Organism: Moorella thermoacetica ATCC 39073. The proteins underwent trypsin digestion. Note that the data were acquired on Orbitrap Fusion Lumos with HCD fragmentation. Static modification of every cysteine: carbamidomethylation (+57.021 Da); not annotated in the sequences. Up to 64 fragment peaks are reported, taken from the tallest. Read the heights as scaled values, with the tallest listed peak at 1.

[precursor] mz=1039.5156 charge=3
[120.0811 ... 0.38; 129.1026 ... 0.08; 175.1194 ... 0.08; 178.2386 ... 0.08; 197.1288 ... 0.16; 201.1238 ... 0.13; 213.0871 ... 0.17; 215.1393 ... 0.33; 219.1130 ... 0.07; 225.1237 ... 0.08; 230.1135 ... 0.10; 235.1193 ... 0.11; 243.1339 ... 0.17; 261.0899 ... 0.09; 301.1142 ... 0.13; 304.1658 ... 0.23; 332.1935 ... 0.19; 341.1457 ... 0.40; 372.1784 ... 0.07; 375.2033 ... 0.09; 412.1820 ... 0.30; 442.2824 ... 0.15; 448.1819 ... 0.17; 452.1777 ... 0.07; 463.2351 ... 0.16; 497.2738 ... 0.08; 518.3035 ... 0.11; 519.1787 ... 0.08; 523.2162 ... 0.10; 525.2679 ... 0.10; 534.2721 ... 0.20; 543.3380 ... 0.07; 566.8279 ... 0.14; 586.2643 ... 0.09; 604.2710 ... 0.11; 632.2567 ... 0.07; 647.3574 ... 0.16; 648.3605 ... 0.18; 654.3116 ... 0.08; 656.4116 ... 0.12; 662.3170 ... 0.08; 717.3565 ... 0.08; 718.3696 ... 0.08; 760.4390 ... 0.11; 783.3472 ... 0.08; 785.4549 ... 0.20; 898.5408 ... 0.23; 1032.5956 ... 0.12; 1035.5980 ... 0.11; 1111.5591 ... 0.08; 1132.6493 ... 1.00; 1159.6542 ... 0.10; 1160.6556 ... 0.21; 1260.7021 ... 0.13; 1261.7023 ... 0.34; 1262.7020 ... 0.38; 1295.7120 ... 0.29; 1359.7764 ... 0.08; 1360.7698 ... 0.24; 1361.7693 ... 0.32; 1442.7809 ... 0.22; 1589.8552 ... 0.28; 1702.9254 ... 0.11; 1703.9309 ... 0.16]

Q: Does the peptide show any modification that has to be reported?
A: None.

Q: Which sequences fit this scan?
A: ELEPDQAIEEMEIFFYPHLELTPAVR
Probability correct: 99%

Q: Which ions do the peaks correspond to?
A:
175.1194,y1
442.2824,y4
656.4116,y6
785.4549,y7
898.5408,y8
1035.5980,y9
518.3035,y9 2+
1132.6493,y10
566.8279,y10 2+
1295.7120,y11
648.3605,y11 2+
1442.7809,y12
1589.8552,y13
1702.9254,y14
243.1339,b2
372.1784,b3
783.3472,b7
225.1237,b2-H2O
215.1393,a2
213.0871,internal-PD
235.1193,internal-PH
261.0899,internal-EM
341.1457,internal-PDQ
412.1820,internal-PDQA
519.1787,internal-EEME
525.2679,internal-PDQAI
654.3116,internal-PDQAIE
120.0811,immonium F
1703.9309,y14 isotope
Looks chimeric with: GVFAGGDIVTGAATVILAMGAGK (2+), giving b3 304.1658, y4 332.1935, b4 375.2033, y5 463.2351, y6 534.2721, b7 604.2710, y7 647.3574, b8 717.3565, y8 760.4390, y13 1159.6542, y14 1260.7021, y15 1359.7764